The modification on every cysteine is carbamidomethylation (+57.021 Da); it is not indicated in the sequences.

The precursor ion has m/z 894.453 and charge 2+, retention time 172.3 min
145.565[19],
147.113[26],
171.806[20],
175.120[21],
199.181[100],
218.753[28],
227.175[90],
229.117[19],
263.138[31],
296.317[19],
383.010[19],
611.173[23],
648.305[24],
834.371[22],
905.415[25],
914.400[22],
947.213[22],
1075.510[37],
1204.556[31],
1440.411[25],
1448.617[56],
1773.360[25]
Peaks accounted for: y1 (147.113) | y5 (648.305) | y6 (834.371) | y7 (905.415) | y9 (1075.510) | y10 (1204.556) | y12 (1448.617) | b2 (227.175) | a2 (199.181) | ID internal (229.117)
Proposed peptides:
1. ILIDEEGLAWDEAWK	fairly high
Elemental formula: C83H122N18O26 | Intensity explained: 61% | Bonds covered: 8 of 14 | Taxon: Physcomitrium patens

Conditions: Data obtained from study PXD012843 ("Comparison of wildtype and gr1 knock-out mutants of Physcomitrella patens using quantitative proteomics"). Organism of origin: Physcomitrium patens. Sample details: material: protonema; treatment: low light; mixed genotypes: wild type background (plastid roGFP2 sensor line) and gr1 knockout. Cleaved with trypsin. Acquired on Q Exactive with HCD.